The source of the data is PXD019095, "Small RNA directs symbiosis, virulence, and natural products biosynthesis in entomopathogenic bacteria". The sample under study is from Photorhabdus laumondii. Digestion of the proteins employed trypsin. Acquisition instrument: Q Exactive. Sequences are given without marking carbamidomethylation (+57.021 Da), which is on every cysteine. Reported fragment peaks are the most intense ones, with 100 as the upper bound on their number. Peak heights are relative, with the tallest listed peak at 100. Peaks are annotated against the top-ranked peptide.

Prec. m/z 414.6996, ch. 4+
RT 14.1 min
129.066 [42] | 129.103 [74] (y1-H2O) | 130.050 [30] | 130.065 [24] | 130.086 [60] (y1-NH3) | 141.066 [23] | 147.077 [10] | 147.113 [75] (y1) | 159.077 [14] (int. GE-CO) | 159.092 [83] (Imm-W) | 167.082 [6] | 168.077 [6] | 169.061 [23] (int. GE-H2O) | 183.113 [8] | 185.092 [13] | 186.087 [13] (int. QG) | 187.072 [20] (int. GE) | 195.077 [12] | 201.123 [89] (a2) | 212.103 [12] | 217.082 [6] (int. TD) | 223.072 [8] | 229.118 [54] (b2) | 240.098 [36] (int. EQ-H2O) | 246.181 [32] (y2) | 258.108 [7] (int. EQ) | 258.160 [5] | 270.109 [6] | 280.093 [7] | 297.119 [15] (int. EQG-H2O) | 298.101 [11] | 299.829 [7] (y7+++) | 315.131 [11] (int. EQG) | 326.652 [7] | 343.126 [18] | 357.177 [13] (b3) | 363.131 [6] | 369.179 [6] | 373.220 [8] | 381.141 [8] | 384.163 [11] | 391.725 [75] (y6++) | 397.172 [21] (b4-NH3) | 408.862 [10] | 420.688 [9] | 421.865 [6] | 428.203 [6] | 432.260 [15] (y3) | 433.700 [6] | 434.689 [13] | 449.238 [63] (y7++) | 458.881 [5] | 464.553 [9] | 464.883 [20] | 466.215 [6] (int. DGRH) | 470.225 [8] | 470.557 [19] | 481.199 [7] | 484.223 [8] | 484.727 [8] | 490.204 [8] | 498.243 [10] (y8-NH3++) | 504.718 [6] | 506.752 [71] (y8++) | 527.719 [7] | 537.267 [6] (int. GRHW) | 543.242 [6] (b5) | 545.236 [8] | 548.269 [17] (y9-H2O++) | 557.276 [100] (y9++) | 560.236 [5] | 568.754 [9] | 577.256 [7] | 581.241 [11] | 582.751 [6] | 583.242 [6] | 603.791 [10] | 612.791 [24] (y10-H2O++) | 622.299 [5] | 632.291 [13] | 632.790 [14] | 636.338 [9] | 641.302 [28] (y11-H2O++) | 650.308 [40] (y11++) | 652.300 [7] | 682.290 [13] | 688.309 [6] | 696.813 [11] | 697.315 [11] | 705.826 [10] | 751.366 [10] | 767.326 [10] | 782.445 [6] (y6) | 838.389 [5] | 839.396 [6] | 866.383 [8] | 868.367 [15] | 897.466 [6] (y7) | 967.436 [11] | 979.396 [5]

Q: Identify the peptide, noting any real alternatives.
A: VEQGETDDGRHWVK
Assignment confidence: 99%
Close rivals: none

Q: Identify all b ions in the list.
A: b2, b3 and b5.

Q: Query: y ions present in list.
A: y1, y2, y3, y6, y7, y8, y9 and y11.

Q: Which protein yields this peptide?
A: Aminopeptidase N (pepN, A0A6L9JHA6), residues 162 to 175.

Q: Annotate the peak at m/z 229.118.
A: m/z 229.118 is b2: the first 2 residues (VE), charge 1+.